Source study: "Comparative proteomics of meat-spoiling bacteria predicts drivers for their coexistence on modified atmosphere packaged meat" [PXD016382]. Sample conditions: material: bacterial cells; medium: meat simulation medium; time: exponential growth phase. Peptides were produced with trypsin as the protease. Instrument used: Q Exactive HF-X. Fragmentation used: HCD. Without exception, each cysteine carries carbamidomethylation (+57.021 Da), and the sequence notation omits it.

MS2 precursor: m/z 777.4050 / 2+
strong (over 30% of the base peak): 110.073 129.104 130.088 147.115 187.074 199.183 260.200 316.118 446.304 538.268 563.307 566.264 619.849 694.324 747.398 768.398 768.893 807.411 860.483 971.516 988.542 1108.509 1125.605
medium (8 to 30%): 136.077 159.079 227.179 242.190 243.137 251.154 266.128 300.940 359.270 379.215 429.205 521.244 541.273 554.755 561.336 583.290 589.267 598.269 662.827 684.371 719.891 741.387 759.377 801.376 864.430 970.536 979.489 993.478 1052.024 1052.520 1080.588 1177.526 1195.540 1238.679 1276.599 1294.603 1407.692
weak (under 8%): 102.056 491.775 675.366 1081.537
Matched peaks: y1 +K at 147.12, y2 +L at 260.20, y3 +V at 359.27, y4 +S at 446.30, y5 +D at 561.34, y7 +GE at 747.40, y8 +I at 860.48, y9 +Q at 988.54, y10 +H at 1125.61, y10²⁺ at 563.31, y11 +L at 1238.68, y11²⁺ at 619.85, y12²⁺ +E at 684.37, y13²⁺ +A at 719.89, b2 +DA at 187.07, b3 +E at 316.12, b4 +L at 429.21, b5 +H at 566.26, b6 +Q at 694.32, b7 +I at 807.41, b8 +G at 864.43, b9 +E at 993.48, b10 +D at 1108.51, b10²⁺ at 554.76, b11 +S at 1195.54, b11²⁺ at 598.27, b12 +V at 1294.60, b13 +L at 1407.69, y1-H2O at 129.10, y1-NH3 at 130.09, y2-H2O at 242.19, y9-H2O at 970.54, y9-NH3 at 971.52, y12-H2O²⁺ at 675.37, b11-H2O at 1177.53, b11-H2O²⁺ at 589.27, b12-H2O at 1276.60, a2 at 159.08, a5 at 538.27, prec-H2O²⁺ at 768.40, prec-NH3²⁺ at 768.89, int. EL at 243.14, int. LH at 251.15, int. HQ at 266.13, int. LHQ at 379.22, Imm-E at 102.06, Imm-H at 110.07
Putative IDs:
1. DAELHQIGEDSVLK [0.99]
PTMs: none
Calculated monoisotopic mass: 1552.7733 Da
Error: +14.2 ppm
Intensity explained: 88%
Bonds covered: 13 of 13
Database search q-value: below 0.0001
Protein match: Ribonuclease J (rnj, A0A2R8A0Y3)
Measured neutral mass: 1552.795 Da
Residues the ladder does not order: none